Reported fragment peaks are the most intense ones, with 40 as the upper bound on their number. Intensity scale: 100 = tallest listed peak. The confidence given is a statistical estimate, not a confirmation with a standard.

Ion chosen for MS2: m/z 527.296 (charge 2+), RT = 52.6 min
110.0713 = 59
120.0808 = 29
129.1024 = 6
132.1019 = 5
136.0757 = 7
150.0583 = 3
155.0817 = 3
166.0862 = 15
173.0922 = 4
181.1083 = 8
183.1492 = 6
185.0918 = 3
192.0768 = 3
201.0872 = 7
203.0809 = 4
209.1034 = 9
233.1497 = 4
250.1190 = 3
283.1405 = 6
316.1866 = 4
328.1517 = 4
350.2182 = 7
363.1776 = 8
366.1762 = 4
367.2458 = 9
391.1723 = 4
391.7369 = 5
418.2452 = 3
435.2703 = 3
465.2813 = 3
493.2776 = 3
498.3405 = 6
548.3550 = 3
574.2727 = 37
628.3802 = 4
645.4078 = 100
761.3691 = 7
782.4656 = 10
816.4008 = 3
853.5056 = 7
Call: EAAHPIRLF
Estimated confidence: 99%
Mods: none; Theoretical neutral mass: 1052.5767 Da; Matched intensity: 67%; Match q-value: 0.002
Fragment assignments:
immonium H: 110.0713
immonium F: 120.0808
y1: 166.0862
a2: 173.0922
int. AH-CO: 181.1083
b2: 201.0872
int. AH: 209.1034
int. PIR: 367.2458
b4-H2O: 391.1723
y6^2: 391.7369
y3-NH3: 418.2452
y3: 435.2703
y4: 548.3550
y5-NH3: 628.3802
y5: 645.4078
y6: 782.4656
y7: 853.5056

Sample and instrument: Species: Homo sapiens. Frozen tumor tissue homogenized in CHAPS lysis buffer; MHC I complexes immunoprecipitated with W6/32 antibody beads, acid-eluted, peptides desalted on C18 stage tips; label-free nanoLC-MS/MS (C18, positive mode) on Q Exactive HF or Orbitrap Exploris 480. Sample conditions: material: lung tumor tissue; clinical group: non-small cell lung carcinoma; extract: MHC class I immunoprecipitation (W6/32), eluted peptides. These are peptides measured without any protease digest.